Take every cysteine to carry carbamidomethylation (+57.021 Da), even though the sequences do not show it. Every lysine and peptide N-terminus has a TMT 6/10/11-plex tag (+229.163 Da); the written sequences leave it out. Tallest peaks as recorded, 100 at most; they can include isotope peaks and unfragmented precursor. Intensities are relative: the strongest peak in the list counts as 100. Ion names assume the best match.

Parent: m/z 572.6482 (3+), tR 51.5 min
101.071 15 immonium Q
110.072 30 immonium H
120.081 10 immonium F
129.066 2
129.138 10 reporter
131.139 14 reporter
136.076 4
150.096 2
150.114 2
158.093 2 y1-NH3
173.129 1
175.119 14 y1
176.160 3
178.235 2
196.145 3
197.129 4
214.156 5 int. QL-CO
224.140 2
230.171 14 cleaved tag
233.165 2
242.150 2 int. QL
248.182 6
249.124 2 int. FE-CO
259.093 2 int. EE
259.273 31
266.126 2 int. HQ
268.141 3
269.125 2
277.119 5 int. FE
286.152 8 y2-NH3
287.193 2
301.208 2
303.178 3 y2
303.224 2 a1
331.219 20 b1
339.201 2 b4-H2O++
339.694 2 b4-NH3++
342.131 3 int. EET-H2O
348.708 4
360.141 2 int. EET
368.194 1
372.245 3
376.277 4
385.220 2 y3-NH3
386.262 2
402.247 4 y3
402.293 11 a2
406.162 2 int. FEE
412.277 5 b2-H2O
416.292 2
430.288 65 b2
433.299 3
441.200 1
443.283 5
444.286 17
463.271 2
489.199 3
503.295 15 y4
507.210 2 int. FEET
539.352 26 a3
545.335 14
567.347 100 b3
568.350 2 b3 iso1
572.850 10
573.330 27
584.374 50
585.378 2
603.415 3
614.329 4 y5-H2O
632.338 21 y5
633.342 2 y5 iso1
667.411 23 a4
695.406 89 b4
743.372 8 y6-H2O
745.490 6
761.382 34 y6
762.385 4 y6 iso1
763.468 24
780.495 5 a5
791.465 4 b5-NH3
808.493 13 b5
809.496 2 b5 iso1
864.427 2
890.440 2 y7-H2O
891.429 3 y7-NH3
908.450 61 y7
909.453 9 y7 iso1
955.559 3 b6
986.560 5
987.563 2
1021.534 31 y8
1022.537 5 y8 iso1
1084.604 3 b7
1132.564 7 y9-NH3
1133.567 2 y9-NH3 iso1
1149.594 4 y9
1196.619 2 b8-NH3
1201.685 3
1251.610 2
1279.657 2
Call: TVHQLFEETVQR
Confidence: very strong
Modified residues: only the fixed ones
Formula: C73[13C]4H123N20[15N]O23
Calculated monoisotopic mass: 1714.9205 Da
Backbone bonds with an ion: 11 of 11
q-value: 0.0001
Protein's organism: Bacillus subtilis
Precursor neutral mass: 1714.923 Da

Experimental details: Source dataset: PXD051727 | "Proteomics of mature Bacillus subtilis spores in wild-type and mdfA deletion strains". The sample analysed here came from Bacillus subtilis PY79. Conditions of this sample: strain: PY79; material: mature spores; extract: high pH reversed-phase peptide fraction; fraction: 4. enzyme=trypsin. The instrument in this experiment was Orbitrap Fusion.